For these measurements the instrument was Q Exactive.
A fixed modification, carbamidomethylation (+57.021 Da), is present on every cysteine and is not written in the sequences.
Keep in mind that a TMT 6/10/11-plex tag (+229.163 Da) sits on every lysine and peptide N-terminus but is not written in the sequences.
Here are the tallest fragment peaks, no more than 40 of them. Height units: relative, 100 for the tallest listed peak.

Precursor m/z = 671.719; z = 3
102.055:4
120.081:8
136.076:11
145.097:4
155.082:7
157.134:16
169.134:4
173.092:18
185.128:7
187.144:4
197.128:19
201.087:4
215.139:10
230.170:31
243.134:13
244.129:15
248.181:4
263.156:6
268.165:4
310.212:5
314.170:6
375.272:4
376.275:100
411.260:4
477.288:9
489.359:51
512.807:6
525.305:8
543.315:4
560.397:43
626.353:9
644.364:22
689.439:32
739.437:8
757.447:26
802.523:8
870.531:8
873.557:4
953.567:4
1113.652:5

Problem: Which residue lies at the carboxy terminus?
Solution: Lysine [K].

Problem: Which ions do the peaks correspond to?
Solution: 376.275 -> y1 +K | 489.359 -> y2 +I | 560.397 -> y3 +A | 689.439 -> y4 +E | 802.523 -> y5 +L | 873.557 -> y6 +A | 157.134 -> internal-AL-CO | 173.092 -> internal-EA-CO | 185.128 -> internal-AL | 201.087 -> internal-EA | 215.139 -> internal-LE-CO | 243.134 -> internal-LE | 314.170 -> internal-ALE | 102.055 -> immonium E | 230.170 -> cleaved tag

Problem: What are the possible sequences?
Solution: KS(+79.97)RDDALEAIK (confidence 99%)

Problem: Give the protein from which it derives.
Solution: Synergin gamma (SYNRG, Q9UMZ2), residues 163 to 173.

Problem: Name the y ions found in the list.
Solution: y1, y2, y3, y4, y5 and y6.